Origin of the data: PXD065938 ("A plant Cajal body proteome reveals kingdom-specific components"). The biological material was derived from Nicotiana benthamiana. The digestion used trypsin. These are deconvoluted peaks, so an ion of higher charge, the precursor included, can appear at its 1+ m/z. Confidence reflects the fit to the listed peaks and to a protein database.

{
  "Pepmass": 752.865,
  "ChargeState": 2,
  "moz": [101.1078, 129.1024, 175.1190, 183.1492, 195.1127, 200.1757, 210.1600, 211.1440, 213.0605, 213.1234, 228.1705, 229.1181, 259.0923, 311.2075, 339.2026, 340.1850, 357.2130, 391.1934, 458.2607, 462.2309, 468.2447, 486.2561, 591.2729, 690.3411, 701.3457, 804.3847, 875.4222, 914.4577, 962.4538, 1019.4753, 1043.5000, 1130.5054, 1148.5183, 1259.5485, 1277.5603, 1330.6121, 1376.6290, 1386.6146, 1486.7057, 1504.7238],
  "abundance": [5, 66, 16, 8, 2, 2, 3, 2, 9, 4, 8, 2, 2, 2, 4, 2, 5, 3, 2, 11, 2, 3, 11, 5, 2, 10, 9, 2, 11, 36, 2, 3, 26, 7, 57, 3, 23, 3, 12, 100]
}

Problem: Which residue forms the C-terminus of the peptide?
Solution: Arginine, i.e. R.

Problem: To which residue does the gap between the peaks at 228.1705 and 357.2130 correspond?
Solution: The observed gap, 129.0425, agrees with the residue mass of glutamate (E), 129.0426.

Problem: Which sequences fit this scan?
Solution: KVEEGSANVEATDR (confidence 99%)

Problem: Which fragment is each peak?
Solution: 101.11 a1; 175.12 y1; 200.18 a2; 210.16 b2-H2O; 211.14 b2-NH3; 228.17 b2; 229.12 internal VE; 259.09 internal EE; 339.20 b3-H2O; 340.19 b3-NH3; 357.21 b3; 391.19 y3; 458.26 a4; 462.23 y4; 468.24 b4-H2O; 486.26 b4; 591.27 y5; 690.34 y6; 701.35 b7; 804.38 y7; 875.42 y8; 914.46 b9; 962.45 y9; 1019.48 y10; 1043.50 b10; 1130.51 y11-H2O; 1148.52 y11; 1259.55 y12-H2O; 1277.56 y12; 1330.61 b13; 1376.63 y13; 1504.72 parent

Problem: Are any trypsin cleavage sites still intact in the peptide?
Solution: Yes, 1; the enzyme did not cut after K1.

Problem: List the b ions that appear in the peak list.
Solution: b2, b3, b4, b7, b9, b10 and b13.